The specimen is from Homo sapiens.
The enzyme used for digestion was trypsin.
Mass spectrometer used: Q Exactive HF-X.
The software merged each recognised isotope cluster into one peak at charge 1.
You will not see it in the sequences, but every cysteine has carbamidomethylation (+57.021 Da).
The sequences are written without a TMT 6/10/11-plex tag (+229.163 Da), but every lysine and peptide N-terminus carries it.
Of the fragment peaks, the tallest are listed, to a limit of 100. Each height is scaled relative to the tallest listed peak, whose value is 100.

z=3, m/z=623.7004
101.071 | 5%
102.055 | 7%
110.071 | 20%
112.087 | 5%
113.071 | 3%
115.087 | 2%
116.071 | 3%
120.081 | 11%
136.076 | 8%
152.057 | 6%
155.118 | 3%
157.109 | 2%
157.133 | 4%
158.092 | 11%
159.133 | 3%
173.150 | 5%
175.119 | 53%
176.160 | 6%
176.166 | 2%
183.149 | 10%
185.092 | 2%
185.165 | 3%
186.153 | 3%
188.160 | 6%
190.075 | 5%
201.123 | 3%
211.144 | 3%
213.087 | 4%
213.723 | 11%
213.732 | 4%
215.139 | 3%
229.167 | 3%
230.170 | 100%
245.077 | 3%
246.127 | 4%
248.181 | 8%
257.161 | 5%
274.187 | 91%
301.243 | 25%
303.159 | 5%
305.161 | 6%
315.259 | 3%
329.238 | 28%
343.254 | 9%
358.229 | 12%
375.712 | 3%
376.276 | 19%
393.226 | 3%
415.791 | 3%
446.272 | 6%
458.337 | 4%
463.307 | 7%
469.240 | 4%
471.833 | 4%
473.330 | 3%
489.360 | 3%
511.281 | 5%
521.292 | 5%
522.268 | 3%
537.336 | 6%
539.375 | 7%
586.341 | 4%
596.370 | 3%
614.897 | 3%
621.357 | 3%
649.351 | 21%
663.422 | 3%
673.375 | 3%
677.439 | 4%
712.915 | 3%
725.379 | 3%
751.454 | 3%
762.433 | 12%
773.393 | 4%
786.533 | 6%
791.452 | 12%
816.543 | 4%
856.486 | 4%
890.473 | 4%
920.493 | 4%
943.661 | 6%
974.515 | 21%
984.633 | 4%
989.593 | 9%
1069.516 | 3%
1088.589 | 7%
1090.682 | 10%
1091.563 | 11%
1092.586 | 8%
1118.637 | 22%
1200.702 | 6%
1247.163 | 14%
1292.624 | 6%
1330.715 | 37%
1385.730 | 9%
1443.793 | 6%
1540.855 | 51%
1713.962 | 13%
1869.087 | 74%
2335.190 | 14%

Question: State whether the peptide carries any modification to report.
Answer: Modifications to report: none.

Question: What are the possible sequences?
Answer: VPLPDEGKEVATR
Match confidence: 0.99

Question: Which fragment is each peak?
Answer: imm(E) at 102.055, imm(R-NH3) at 112.087, y1-H2O at 157.109, y1-NH3 at 158.092, y1 at 175.119, tag ion at 230.170, a1 at 301.243, b1 at 329.238, y4 at 446.272, b3 at 539.375, EGKE internal at 673.375, b5 at 751.454, y7 at 989.593, y8 at 1118.637, y10 at 1330.715, y11 at 1443.793, y12 at 1540.855, parent at 1869.087

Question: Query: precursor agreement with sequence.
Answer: The theoretical value, m/z 623.6997, yields a relative error of +1.1 ppm.

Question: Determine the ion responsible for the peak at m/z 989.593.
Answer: The peak at m/z 989.593 is assigned to y7, which represents the last 7 residues (GKEVATR), charge 1+.